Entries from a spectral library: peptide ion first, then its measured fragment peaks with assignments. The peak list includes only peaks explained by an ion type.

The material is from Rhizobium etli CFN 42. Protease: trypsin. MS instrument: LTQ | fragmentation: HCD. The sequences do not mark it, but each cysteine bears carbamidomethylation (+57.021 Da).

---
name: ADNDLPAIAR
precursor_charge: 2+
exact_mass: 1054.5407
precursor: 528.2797
ions:
  159.077: 23.3  # a2
  175.120: 38.9  # y1
  187.072: 37.9  # b2
  246.157: 30.6  # y2
  264.170: 23.4  # y5^2
  282.183: 10.8  # int. LPA
  301.115: 16.8  # b3
  343.163: 26.7  # int. NDL
  345.106: 39.1  # int. DND
  359.242: 8.4  # y3
  398.133: 19.5  # b4-18
  399.115: 17.5  # b4-17
  416.143: 100.0  # b4
  430.279: 23.1  # y4
  510.306: 16.0  # y5-17
  512.202: 12.5  # b5-17
  640.417: 90.8  # y6
  755.444: 66.2  # y7
  852.463: 11.8  # y8-17
  869.488: 49.3  # y8
  984.516: 7.8  # y9
Certainty: high, 99%

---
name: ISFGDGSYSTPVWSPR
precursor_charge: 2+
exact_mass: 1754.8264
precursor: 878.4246
ions:
  120.082: 48.7  # imm(F)
  169.135: 22.8  # int. PV-28
  173.130: 7.6  # a2
  175.120: 32.2  # y1
  189.088: 14.1  # int. ST
  197.130: 17.6  # int. PV
  201.125: 14.9  # b2
  272.173: 21.5  # y2
  298.178: 10.2  # int. TPV
  320.126: 12.5  # int. FGD
  330.183: 7.0  # b3-18
  359.206: 36.4  # y3
  407.159: 9.7  # int. SFGD
  545.286: 19.5  # y4
  741.408: 100.0  # y6
  842.457: 33.7  # y7
  929.489: 75.7  # y8
  1092.551: 58.9  # y9
  1179.585: 28.2  # y10
  1236.608: 55.8  # y11
  1351.636: 24.7  # y12
  1408.656: 44.1  # y13
  1555.724: 10.7  # y14
Certainty: high, 99%

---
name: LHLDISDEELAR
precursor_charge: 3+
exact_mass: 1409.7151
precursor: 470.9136
ions:
  110.072: 37.0  # imm(H)
  175.120: 82.9  # y1
  246.157: 67.6  # y2
  251.152: 66.0  # b2
  359.242: 95.1  # y3
  364.236: 31.7  # b3
  479.264: 95.6  # b4
  488.285: 100.0  # y4
  564.352: 22.0  # a5
  592.349: 47.6  # b5
  599.317: 25.4  # y5-18
  617.329: 53.2  # y5
  661.368: 16.7  # b6-18
  732.355: 48.0  # y6
  923.451: 17.0  # b8
Certainty: high, 99%

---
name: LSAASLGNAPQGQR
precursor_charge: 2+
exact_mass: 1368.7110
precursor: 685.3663
ions:
  159.077: 3.2  # int. SA
  173.129: 5.8  # a2
  175.120: 11.2  # y1
  183.114: 10.5  # b2-18
  201.124: 8.2  # b2
  230.115: 8.5  # int. SAA
  254.151: 31.9  # b3-18
  272.161: 8.5  # b3
  315.204: 6.2  # a4
  317.147: 2.7  # int. SAAS
  325.188: 3.2  # b4-18
  343.199: 6.6  # b4
  360.200: 8.1  # y3
  412.222: 11.6  # b5-18
  430.232: 5.4  # b5
  525.307: 3.5  # b6-18
  568.284: 4.5  # y5-17
  585.313: 53.9  # y5
  656.351: 18.9  # y6
  770.394: 21.4  # y7
  785.420: 4.2  # b9
  810.390: 5.5  # y8-17
  827.416: 100.0  # y8
  940.500: 33.0  # y9
  1027.532: 50.6  # y10
  1098.569: 15.3  # y11
  1169.607: 8.9  # y12
Certainty: high, 99%

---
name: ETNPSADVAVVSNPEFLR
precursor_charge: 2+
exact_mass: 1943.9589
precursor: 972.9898
ions:
  157.098: 4.3  # int. PS-28
  167.083: 5.3  # int. PS-18
  175.120: 14.8  # y1
  185.093: 7.6  # int. PS
  212.104: 4.5  # int. NP
  213.088: 7.5  # b2-18
  231.099: 3.3  # b2
  238.120: 6.1  # int. PSA-18
  256.130: 4.9  # int. PSA
  286.141: 3.0  # int. ADV
  288.204: 3.5  # y2
  327.132: 13.5  # b3-18
  345.142: 6.2  # b3
  371.158: 43.2  # int. PSAD
  435.273: 8.0  # y3
  470.227: 13.1  # int. PSADV
  511.217: 4.9  # b5-18
  541.264: 13.1  # int. PSADVA
  582.255: 4.2  # b6-18
  600.267: 2.9  # b6
  644.344: 4.6  # y5-17
  661.370: 30.9  # y5
  697.282: 5.7  # b7-18
  715.291: 2.9  # b7
  775.414: 16.2  # y6
  796.349: 5.1  # b8-18
  800.925: 4.1  # y15^2
  814.360: 4.1  # b8
  862.446: 56.8  # y7
  867.389: 3.4  # b9-18
  961.515: 80.0  # y8
  1060.584: 58.0  # y9
  1131.621: 100.0  # y10
  1230.692: 32.5  # y11
  1345.718: 51.0  # y12
  1416.755: 21.7  # y13
  1503.787: 11.8  # y14
  1600.841: 23.1  # y15
Certainty: high, 99%